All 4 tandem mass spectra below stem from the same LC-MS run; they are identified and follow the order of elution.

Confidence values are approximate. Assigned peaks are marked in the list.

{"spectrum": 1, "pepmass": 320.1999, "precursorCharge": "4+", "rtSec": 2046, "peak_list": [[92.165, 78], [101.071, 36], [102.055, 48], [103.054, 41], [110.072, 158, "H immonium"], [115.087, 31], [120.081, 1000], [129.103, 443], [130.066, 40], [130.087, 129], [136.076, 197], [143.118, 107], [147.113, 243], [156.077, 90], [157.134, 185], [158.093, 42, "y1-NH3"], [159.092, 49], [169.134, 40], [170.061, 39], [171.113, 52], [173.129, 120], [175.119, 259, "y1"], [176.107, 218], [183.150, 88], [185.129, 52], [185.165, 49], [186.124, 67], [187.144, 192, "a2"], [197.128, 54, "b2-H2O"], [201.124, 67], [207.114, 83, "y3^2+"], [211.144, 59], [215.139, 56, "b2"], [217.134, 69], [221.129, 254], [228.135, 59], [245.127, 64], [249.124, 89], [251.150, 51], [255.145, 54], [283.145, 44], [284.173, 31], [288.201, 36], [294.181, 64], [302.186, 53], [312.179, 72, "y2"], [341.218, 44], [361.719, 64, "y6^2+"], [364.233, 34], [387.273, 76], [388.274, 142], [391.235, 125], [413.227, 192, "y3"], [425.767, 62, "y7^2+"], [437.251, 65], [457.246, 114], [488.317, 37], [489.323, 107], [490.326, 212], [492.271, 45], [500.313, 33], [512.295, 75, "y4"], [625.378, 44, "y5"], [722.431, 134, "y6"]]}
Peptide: TLNVKPLVTHR
Conf.: 0.99
Elemental formula: C57H100N18O15
Calculated monoisotopic mass: 1276.7616 Da

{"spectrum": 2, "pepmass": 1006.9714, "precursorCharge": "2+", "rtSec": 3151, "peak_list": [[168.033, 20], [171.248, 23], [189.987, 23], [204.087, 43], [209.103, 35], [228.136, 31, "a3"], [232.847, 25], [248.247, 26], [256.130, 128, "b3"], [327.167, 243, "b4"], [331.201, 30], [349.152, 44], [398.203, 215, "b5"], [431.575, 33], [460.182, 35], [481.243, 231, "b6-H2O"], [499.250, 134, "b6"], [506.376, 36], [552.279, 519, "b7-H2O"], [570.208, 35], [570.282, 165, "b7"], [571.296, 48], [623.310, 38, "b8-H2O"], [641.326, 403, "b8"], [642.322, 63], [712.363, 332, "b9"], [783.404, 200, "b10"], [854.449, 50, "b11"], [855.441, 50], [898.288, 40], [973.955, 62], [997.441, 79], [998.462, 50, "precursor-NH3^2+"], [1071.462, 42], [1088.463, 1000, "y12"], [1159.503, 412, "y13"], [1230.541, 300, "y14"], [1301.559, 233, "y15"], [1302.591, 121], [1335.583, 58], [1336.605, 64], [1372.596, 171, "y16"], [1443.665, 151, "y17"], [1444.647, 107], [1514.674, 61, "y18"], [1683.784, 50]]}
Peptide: (ac)-AAAAATAAAAAAPSGGGGGGEEER
Conf.: 0.90
Elemental formula: C80H129N27O34
Calculated monoisotopic mass: 2011.9195 Da

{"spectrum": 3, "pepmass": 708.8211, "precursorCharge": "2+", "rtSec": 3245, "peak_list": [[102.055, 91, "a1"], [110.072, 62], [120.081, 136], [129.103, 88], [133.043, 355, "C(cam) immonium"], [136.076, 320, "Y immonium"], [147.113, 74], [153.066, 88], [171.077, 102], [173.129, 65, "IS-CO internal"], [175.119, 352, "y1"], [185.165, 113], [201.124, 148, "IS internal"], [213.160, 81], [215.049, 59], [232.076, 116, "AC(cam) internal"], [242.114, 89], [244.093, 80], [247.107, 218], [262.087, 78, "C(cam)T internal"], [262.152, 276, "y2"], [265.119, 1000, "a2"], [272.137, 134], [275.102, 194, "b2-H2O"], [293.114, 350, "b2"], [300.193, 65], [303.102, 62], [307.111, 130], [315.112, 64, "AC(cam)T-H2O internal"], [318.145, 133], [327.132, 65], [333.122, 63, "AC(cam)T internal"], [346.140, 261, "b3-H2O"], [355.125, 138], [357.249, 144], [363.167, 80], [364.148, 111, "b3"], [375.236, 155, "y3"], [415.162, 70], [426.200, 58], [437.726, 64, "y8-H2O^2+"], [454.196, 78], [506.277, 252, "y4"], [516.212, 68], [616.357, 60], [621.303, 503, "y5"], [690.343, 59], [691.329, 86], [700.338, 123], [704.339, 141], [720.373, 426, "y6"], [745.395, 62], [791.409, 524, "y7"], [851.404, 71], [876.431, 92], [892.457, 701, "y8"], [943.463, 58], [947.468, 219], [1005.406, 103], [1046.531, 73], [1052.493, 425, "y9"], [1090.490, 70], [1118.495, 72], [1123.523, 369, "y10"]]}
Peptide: EYAC(cam)TAVDMISR picked at isotope +1
Conf.: 0.90
Elemental formula: C58H94N16O21S2
Calculated monoisotopic mass: 1414.6221 Da

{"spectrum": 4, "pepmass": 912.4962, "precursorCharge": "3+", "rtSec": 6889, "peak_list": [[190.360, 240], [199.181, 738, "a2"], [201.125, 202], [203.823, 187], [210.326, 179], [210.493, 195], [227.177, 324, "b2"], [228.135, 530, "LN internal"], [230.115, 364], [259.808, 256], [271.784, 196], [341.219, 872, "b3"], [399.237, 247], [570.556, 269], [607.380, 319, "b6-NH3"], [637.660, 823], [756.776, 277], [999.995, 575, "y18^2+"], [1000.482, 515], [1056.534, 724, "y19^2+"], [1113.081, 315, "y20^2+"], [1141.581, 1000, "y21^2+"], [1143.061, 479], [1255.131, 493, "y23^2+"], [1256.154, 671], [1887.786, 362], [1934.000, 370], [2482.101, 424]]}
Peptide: LLNLGLITESQAHTLEDEVAEALQK
Conf.: 0.90
Elemental formula: C119H199N31O42
Calculated monoisotopic mass: 2734.4389 Da

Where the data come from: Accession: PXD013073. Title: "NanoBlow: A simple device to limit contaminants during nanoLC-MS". organism=Mus musculus. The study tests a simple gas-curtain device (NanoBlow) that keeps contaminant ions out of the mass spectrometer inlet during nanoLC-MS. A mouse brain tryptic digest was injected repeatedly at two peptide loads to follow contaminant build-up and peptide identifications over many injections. Recorded for this sample: material: brain tryptic digest; dose: 100 ng peptide injected. Enzyme used for proteolysis: trypsin. Instrument: Q Exactive, HCD.